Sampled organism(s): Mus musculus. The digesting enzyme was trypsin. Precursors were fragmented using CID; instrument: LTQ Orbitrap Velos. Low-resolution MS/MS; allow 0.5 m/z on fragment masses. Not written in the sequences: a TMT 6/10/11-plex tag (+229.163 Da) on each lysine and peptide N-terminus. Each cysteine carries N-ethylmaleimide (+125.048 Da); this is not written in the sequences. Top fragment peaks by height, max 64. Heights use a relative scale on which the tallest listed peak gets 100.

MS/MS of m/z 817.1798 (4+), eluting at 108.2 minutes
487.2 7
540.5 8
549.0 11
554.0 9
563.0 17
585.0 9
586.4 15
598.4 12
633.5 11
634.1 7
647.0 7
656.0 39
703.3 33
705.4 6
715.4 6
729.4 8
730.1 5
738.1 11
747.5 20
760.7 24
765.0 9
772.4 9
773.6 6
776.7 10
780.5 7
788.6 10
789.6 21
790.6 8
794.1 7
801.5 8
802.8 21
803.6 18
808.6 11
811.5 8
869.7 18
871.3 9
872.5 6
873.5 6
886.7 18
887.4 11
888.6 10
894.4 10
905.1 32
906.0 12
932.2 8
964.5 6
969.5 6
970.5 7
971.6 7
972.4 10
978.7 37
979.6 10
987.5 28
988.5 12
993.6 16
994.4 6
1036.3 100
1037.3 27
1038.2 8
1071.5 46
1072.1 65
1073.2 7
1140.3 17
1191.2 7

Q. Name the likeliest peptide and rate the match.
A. AWVWNTHADFADECPKPELLAIR
Confidence: confident
Lower-ranked matches: none

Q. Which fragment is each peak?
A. {"487.2": "b2", "563.0": "b7++", "585.0": "y8++", "586.4": "b3", "598.4": "b8++", "633.5": "y9++", "656.0": "b9++", "729.4": "b10++", "747.5": "y10++", "760.7": "y17+++", "765.0": "b11++", "772.4": "b4", "811.5": "y7", "869.7": "y12++", "887.4": "b13++", "894.4": "y20+++ or b18+++", "905.1": "y13++", "970.5": "b6-NH3", "978.7": "y14++", "987.5": "b6", "988.5": "b6 isotope", "1036.3": "y15++", "1071.5": "y16++", "1140.3": "y17++"}

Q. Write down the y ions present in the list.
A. y7, y8, y9, y10, y12, y13, y14, y15, y16 and y17.

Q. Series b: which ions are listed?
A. b2, b3, b4, b6, b7, b8, b9, b10, b11 and b13.

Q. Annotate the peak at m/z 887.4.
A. The ion b13++ gives the peak at m/z 887.4; it corresponds to the first 13 residues (AWVWNTHADFADE), charge 2+.

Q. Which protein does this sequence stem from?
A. Ran-specific GTPase-activating protein (Ranbp1, P34022), residues 119 to 141.